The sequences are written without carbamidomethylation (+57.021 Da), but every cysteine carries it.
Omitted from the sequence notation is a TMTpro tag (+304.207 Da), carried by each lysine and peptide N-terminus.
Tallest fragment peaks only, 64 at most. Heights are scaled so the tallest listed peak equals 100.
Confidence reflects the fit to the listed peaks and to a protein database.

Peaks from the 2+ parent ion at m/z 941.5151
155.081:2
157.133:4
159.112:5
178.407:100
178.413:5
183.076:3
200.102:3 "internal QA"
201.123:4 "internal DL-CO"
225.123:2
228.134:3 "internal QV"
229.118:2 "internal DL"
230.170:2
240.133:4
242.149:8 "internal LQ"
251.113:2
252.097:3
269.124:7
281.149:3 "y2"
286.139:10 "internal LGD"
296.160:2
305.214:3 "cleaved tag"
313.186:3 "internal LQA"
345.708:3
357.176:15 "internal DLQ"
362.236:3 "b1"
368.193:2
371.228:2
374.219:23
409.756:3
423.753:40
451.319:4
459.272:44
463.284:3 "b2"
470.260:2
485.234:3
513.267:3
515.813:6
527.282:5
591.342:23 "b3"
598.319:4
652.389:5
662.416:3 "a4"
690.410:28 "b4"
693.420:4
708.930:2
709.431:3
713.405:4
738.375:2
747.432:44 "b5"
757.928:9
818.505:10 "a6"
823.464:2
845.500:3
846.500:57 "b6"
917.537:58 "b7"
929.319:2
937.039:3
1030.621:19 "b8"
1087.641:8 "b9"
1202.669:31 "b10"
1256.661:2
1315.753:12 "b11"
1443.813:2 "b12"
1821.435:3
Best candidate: GTQVGVALGDLQASVY [firm, 99%]
Mods: only the fixed ones; Matched intensity: 52%; Backbone bonds with an ion: 13 of 15; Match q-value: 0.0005; Source protein: Sedoheptulokinase (SHPK, Q9UHJ6); Position in protein: 250-265; Organism: Homo sapiens; Precursor neutral mass: 1881.016 Da; Termini: one end was not made by the enzyme

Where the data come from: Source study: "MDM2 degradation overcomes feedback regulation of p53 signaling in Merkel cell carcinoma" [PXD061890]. Taxonomy: Homo sapiens. Cells lysed in 8 M urea/EPPS, reduced (TCEP), alkylated (iodoacetamide), methanol-chloroform precipitated, trypsin digested, TMT labelled and fractionated; analysed on Orbitrap Fusion Lumos. Protein digestion was performed with trypsin. Recorded with HCD fragmentation (instrument: Orbitrap Fusion Lumos).